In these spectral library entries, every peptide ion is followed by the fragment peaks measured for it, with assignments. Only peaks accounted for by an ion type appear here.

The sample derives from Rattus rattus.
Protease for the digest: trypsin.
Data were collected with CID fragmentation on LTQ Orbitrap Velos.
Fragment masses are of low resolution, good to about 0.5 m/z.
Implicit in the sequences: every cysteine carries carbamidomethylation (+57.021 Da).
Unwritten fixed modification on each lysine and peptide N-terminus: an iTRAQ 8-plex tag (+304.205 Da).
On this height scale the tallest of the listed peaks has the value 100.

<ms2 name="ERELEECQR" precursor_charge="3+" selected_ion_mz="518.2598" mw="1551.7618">
<mz_values>175.16 360.43 434.34 463.32 481.52 545.73 560.44 592.32 593.41 721.39 834.51 963.48</mz_values>
<intensity_values>60.5 33.8 64.1 82.4 78.8 65.7 84.2 100.0 32.1 63.8 32.2 32.8</intensity_values>
<ann>"y1" "b3^2+" "b1" "y3" "b5^2+" "b6^2+" "y8^2+" "y4" "y4 iso1" "y5" "y6" "y7"</ann>
</ms2>
Confidence: confident

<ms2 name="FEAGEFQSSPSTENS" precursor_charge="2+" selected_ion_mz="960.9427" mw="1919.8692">
<mz_values>581.33 616.28 634.26 635.33 652.37 721.31 808.43 838.59 839.52 985.60 986.57 1113.54 1200.59 1201.57 1269.66 1270.57 1287.57 1322.60</mz_values>
<intensity_values>24.4 25.5 90.3 45.3 22.7 14.0 15.6 31.7 19.2 29.7 18.3 81.7 58.3 25.2 35.1 47.4 100.0 11.2</intensity_values>
<ann>"b2" "y6-H2O" "y6" "y6 iso1" "b3" "y7" "y8" "b5" "b5 iso1" "b6" "b6 iso1" "b7" "b8" "b8 iso1" "b9-H2O or y12" "b9-NH3" "b9" "y13-H2O"</ann>
</ms2>
Confidence: confident

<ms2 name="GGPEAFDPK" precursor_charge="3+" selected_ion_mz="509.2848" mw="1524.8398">
<mz_values>274.85 332.28 334.23 358.90 362.35 419.35 432.43 451.42 548.38 549.38 645.42 663.47 664.52 716.42 717.44 810.55 978.55 979.55</mz_values>
<intensity_values>44.2 8.2 5.4 26.2 4.8 5.7 23.0 13.8 100.0 18.3 15.2 17.4 4.0 45.1 11.0 3.1 21.3 8.3</intensity_values>
<ann>"y2^2+" "y3^2+" "a1" "b5^2+" "b1" "b2" "b6^2+ or y5-H2O^2+" "y1" "y2" "y2 iso1" "b4" "y3" "y3 iso1" "b5" "b5 iso1" "y4" "b7" "b7 iso1"</ann>
</ms2>
Confidence: confident